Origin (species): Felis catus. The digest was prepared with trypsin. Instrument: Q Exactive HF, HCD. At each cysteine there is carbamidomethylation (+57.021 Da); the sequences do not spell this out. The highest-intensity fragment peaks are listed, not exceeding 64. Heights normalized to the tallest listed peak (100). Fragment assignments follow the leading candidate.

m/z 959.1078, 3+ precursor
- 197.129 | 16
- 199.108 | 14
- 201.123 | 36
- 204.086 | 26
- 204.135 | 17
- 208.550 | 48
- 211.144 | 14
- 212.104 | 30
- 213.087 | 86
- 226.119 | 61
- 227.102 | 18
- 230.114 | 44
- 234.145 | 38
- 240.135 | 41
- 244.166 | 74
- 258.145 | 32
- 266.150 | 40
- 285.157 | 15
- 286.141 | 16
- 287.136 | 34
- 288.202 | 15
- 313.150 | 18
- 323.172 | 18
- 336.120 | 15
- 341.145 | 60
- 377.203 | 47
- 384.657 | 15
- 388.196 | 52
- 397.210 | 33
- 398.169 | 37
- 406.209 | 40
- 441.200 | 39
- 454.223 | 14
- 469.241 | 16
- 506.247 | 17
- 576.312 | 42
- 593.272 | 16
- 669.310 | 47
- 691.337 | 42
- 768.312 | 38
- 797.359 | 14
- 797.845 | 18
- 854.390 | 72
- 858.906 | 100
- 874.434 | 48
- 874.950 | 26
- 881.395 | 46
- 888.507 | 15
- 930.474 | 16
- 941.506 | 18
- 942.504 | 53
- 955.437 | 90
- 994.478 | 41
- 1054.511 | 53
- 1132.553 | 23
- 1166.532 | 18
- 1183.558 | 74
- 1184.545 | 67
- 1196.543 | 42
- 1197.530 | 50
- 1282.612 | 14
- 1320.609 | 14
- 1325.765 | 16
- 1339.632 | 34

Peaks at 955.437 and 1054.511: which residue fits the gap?
Here the gap is 99.074, a match for valine (V) with its residue mass of 99.068.

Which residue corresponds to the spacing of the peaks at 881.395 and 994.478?
A gap of 113.083 fits leucine or isoleucine (L/I), residue mass 113.084.

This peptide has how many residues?
It contains 26 residues.

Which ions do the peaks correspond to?
258.145 -> y2-H2O, 285.157 -> internal-QGV, 286.141 -> internal-GVE, 287.136 -> internal-TGQ, 341.145 -> internal-PDQ, 377.203 -> y3, 384.657 -> b7^2+, 398.169 -> internal-PDQG, 441.200 -> b8^2+, 506.247 -> y4, 669.310 -> y5, 768.312 -> b7, 797.359 -> y6, 854.390 -> y7, 881.395 -> b8, 930.474 -> b9-CH4SO, 955.437 -> y8, 994.478 -> b9, 1054.511 -> y9, 1166.532 -> y10-NH3, 1183.558 -> y10, 1196.543 -> b11, 1282.612 -> y11, 1339.632 -> y12

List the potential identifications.
  HSQGPM[Oxidation]NLLSDPDQGVEVTGQYETEK 99%

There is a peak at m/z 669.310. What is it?
At m/z 669.310 the ion is y5, which denotes the last 5 residues (YETEK), charge 1+.

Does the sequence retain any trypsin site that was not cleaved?
It has none.

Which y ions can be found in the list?
y3, y4, y5, y6, y7, y8, y9, y10, y11 and y12.

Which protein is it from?
Inter-alpha-trypsin inhibitor heavy chain 4 (ITIH4, A0ABI7XZM6), residues 810 to 835.